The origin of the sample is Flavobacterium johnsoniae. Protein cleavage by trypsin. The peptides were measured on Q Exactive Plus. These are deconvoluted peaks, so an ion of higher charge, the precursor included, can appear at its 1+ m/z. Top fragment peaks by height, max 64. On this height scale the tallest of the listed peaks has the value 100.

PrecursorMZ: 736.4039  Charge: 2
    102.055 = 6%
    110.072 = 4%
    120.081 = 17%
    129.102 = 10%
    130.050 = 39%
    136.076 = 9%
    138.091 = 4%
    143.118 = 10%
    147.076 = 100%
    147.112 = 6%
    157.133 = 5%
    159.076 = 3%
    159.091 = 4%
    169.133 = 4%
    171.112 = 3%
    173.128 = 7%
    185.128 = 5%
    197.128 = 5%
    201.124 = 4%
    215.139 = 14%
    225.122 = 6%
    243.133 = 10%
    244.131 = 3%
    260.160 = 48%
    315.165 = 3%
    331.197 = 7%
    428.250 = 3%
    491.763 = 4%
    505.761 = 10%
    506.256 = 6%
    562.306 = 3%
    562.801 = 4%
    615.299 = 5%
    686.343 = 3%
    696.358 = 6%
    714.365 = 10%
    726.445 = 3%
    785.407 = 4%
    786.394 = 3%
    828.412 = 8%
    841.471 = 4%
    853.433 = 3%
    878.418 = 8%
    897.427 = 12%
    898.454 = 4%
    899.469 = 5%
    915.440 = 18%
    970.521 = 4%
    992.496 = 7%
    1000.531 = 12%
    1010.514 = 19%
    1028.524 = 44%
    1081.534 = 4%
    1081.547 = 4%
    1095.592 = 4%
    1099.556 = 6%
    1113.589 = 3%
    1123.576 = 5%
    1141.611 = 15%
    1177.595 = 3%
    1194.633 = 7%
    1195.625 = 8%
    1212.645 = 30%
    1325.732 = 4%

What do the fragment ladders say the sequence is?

Neutral mass 1470.793 Da (precursor m/z 736.4039, 2+).

y series, read from the C-terminus, beginning at water plus a proton (19.018):
y1 147.076: +128.058 = Q
y2 260.160: +113.084 = L/I
y3 331.197: +71.037 = A
Delta mass, final y ion to intact peptide (MH+): 1140.60 = a gap that this step does not resolve

b ladder (N-terminus first), start = proton (1.007):
b2 243.133: +242.126 = a gap that fits E + L/I, or K + N (order open)
b 615.299: +372.166 = maybe W + W
b 714.365: +99.066 = V
b 828.412: +114.047 = N
b 915.440: +87.028 = S
b 1028.524: +113.084 = L/I
b 1141.611: +113.087 = L/I
b 1212.645: +71.034 = A
b 1325.732: +113.087 = L/I
MH+ minus water minus the last b ion: 128.06 = Q

Together the steps give <gap 242.126><gap 372.166>VNSLLALQ, with each open stretch written as its mass. Any L could be I.

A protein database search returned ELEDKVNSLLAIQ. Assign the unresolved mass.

EL accounts for the 242.126 gap (calc. 242.127).
EDK accounts for the 372.166 gap (calc. 372.164).
Total: 1470.793 Da calculated, 1470.793 Da from the precursor.

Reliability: 99%
Identified fragments:
102.06,a1
130.05,y1-NH3
147.08,y1
157.13,int LA-CO
173.13,int SL-CO
185.13,int LA
201.12,int SL
215.14,a2
225.12,b2-H2O
243.13,b2
244.13,int DK
260.16,y2
315.17,int NSL
331.20,y3
428.25,int NSLL
505.76,b9-H2O(2+)
506.26,b9-NH3(2+)
562.31,b10-H2O(2+)
562.80,b10-NH3(2+)
615.30,b5
696.36,b6-H2O
714.37,b6
828.41,b7
897.43,b8-H2O
915.44,b8
1000.53,a9
1010.51,b9-H2O
1028.52,b9
1141.61,b10
1194.63,b11-H2O
1195.63,b11-NH3
1212.65,b11
1325.73,b12